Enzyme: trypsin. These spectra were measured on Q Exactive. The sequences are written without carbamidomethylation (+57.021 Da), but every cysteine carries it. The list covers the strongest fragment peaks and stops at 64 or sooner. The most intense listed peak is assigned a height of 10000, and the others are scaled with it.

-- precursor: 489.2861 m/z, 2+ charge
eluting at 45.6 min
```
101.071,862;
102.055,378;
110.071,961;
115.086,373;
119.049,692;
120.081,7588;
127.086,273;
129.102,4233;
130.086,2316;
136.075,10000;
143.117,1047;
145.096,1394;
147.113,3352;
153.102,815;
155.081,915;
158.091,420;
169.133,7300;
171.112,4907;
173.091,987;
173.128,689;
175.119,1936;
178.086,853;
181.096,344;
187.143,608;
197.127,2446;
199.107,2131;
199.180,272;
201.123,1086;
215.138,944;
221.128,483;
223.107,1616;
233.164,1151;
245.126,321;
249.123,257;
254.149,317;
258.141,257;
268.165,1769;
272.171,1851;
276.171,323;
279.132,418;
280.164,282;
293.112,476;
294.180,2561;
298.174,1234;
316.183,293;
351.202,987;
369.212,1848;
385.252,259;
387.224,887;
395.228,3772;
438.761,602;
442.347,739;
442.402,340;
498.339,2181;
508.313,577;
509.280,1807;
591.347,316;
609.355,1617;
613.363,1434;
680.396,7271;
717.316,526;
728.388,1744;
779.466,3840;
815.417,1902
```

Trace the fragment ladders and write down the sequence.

The precursor at m/z 489.2861 with charge 2+ has a neutral mass of 976.558 Da.

In the y series, reading runs from the C-terminus and begins at water plus a proton (19.018):
y1 147.113: +128.095 = K
y2 294.180: +147.067 = F
y3 395.228: +101.048 = T
y4 508.313: +113.085 = L/I
y5 609.355: +101.042 = T
y6 680.396: +71.041 = A
y7 779.466: +99.070 = V
Spacing between the final y ion and MH+: 198.10 = a mass that would fit P + T

The b-ion series, read from the N-terminus, with a start of 1.007 (one proton):
b2 199.107: +198.100 = a mass that would fit P + T
b3 298.174: +99.067 = V
b4 369.212: +71.038 = A

Putting the steps together: <gap 198.100>VATLTFK. This is not a full sequence. Leu and Ile weigh the same, so both are written L.

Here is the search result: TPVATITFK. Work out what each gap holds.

TP accounts for the 198.100 gap (calc. 198.100).
Total: 976.559 Da calculated, 976.558 Da from the precursor.

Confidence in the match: almost certain, 99%
Peaks accounted for:
immonium F	120.081
y1-H2O	129.102
y1-NH3	130.086
internal AT-CO	145.096
y1	147.113
internal AT-H2O	155.081
internal PV-CO	169.133
a2	171.112
internal AT	173.091
b2-H2O	181.096
internal TI-CO	187.143
internal PV	197.127
b2	199.107
internal TI	215.138
internal TF-CO	221.128
internal TF	249.123
internal PVA	268.165
y2-H2O	276.171
b3-H2O	280.164
y2	294.180
b3	298.174
internal TIT	316.183
b4-H2O	351.202
b4	369.212
internal ATIT	387.224
y3	395.228
y8++	438.761
y4	508.313
y5-H2O	591.347
y5	609.355
y6	680.396
y7	779.466